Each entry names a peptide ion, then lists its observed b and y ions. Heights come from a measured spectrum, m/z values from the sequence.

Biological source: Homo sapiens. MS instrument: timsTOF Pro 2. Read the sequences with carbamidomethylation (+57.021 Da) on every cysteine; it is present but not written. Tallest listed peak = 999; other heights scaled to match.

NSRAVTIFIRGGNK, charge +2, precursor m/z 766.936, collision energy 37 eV
261.156	61	y2
358.183	999	b3
375.199	142	y4
429.220	432	b4
644.384	547	y6
742.421	270	b7
791.452	277	y7
904.536	385	y8
1005.584	479	y9
1175.690	783	y11

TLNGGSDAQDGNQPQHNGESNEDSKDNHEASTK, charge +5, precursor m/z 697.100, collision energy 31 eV
558.768	663	y10^2+
616.281	999	y11^2+
645.284	507	b7
737.824	606	y13^2+
786.374	414	y7
901.401	878	y8
1112.479	464	y20^2+
1231.555	64	y11
1360.598	521	y12

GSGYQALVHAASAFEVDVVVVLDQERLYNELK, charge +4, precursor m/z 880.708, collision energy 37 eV
365.146	419	b4
607.302	717	b13^2+
654.333	838	y10^2+
745.357	991	b15^2+
760.409	242	y12^2+
859.478	942	y14^2+
909.012	532	y15^2+
966.525	765	y16^2+
1016.060	975	y17^2+
1080.581	854	y18^2+
1189.634	999	y20^2+
1228.626	806	b24^2+
1304.187	411	y23^2+

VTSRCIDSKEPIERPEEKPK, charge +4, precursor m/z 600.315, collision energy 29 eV
244.166	401	y2
442.253	712	y7^2+
588.788	239	b10^2+
611.843	748	y10^2+
676.364	999	y11^2+
783.928	700	y13^2+
832.398	885	b7
919.430	515	b8
949.475	221	b16^2+
1012.542	449	y8
1047.525	724	b9

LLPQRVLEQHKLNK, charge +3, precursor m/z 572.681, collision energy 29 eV
227.175	127	b2
261.156	82	y2
320.200	165	y5^2+
374.240	89	y3
384.230	26	y6^2+
410.774	160	b7^2+
502.335	70	y4
505.293	167	y8^2+
632.878	202	y10^2+
639.394	137	y5
671.901	101	b11^2+
696.907	111	y11^2+
728.443	125	b12^2+
745.434	999	y12^2+
767.452	90	y6
801.976	115	y13^2+
896.495	94	y7
949.583	61	b8
1009.579	26	y8
1077.641	71	b9

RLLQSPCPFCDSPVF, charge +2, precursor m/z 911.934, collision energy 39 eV
362.207	999	y3
383.277	428	b3
449.239	381	y4
511.335	394	b4
564.266	309	y5
598.367	525	b5
724.297	453	y6
855.451	711	b7
952.503	212	b8
968.418	601	y8
1099.572	279	b9
1128.449	245	y9
1225.502	267	y10
1259.602	119	b10
1312.534	364	y11
1374.629	80	b11
1461.661	250	b12
1553.676	161	y13

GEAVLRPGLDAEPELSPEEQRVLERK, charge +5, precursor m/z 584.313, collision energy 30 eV
258.108	307	b3
357.177	189	b4
447.264	389	b9^2+
470.261	489	b5
504.777	410	b10^2+
529.309	453	y8^2+
540.296	150	b11^2+
593.831	407	y9^2+
604.817	335	b12^2+
626.362	460	b6
642.357	999	y10^2+
653.344	303	b13^2+
685.873	803	y11^2+
717.865	153	b14^2+
723.415	250	b7
742.415	728	y12^2+
806.936	371	y13^2+
817.923	75	b16^2+
855.463	421	y14^2+
893.520	596	b9
995.492	410	b19^2+
1008.547	353	b10
1079.584	128	b11
1208.627	557	b12
1434.722	196	b14

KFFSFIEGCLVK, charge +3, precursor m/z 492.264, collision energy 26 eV
359.265	807	y3
423.239	630	b3
510.271	638	b4
576.317	361	y5
657.340	745	b5
705.360	768	y6
770.424	622	b6
818.444	999	y7
956.488	400	b8

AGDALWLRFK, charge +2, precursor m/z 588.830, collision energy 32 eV
244.093	458	b3
315.130	324	b4
428.214	567	b5
450.282	657	y3
563.366	463	y4
614.293	319	b6
727.377	298	b7
749.446	999	y5
862.530	369	y6
883.478	78	b8
933.567	152	y7
1030.547	183	b9
1048.594	238	y8

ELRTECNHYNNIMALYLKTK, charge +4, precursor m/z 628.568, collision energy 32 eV
484.286	334	y8^2+
489.340	423	y4
520.733	935	b8^2+
602.264	318	b9^2+
629.325	367	b5
652.403	258	y5
659.286	536	b10^2+
716.307	999	b11^2+
765.487	612	y6
772.849	459	b12^2+
789.356	234	b6
836.524	326	y7
838.369	500	b13^2+
873.888	403	b14^2+
967.565	322	y8
1040.458	193	b8
1068.504	133	b17^2+

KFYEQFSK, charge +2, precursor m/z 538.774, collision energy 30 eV
234.145	211	y2
276.171	61	b2
381.213	194	y3
439.234	42	b3
509.272	132	y4
568.277	59	b4
638.314	231	y5
696.335	147	b5
801.378	739	y6
843.404	141	b6
930.436	101	b7
948.446	999	y7

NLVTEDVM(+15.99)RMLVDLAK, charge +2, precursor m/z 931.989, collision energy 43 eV
327.203	801	b3
331.234	930	y3
428.250	999	b4
446.261	722	y4
545.329	989	y5
557.293	722	b5
658.413	890	y6
672.320	435	b6
771.388	613	b7
918.424	633	b8
1318.649	228	b11
1417.718	682	b12
1532.745	534	b13

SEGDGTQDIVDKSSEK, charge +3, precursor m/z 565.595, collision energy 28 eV
653.828	513	y12^2+
693.341	778	y6
711.341	599	y13^2+
739.852	999	y14^2+
790.285	335	b8
792.410	367	y7
804.373	707	y15^2+
1306.649	49	y12

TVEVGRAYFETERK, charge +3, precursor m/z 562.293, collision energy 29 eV
201.123	201	b2
303.214	171	y2
330.166	52	b3
357.201	82	b7^2+
405.211	45	y6^2+
432.257	37	y3
522.261	114	y8^2+
533.304	108	y4
600.312	146	y9^2+
628.823	150	y10^2+
642.357	60	b6
662.347	81	y5
678.357	294	y11^2+
713.394	132	b7
742.878	999	y12^2+
792.412	115	y13^2+
809.415	141	y6
876.457	122	b8
972.479	128	y7
1043.516	41	y8
1152.568	78	b10